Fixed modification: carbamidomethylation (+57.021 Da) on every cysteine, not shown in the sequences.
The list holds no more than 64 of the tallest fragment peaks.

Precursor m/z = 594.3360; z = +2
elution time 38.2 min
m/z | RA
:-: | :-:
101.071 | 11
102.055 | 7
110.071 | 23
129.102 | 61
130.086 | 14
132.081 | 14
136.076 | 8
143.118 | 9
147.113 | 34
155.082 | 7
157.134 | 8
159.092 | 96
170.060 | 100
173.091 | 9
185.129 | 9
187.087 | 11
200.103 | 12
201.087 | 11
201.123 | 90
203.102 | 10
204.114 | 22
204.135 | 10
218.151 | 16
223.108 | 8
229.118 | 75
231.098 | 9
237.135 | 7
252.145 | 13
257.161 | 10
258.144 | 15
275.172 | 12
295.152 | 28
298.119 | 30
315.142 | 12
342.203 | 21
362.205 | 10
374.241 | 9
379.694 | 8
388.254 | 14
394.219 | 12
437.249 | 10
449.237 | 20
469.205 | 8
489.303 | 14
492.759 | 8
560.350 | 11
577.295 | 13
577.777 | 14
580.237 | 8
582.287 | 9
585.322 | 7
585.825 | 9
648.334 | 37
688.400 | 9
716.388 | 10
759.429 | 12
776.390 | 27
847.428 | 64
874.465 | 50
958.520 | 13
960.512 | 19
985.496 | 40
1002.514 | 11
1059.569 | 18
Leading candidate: KTEINVEGVAK
Confidence: 98%
PTMs: none; Chemical formula: C51H90N14O18; Theoretical neutral mass: 1186.6558 Da; Error: +1.4 ppm; Taxon: Homo sapiens; Precursor neutral mass: 1186.657 Da
Ion assignments: imm(E) at 102.055 | y1-18 at 129.102 | y1-17 at 130.086 | y1 at 147.113 | y2-17 at 201.123 | y2 at 218.151 | y5^2+ at 252.145 | y4 at 374.241 | precursor-17^2+ at 585.825 | y7 at 716.388 | y9 at 958.520 | y10 at 1059.569

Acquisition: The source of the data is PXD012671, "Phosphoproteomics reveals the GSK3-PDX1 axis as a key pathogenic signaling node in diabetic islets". The study covers Homo sapiens and Mus musculus. The sample: material: pancreatic islets. The enzyme used for digestion was trypsin. MS2 spectra: HCD, acquired on Q Exactive.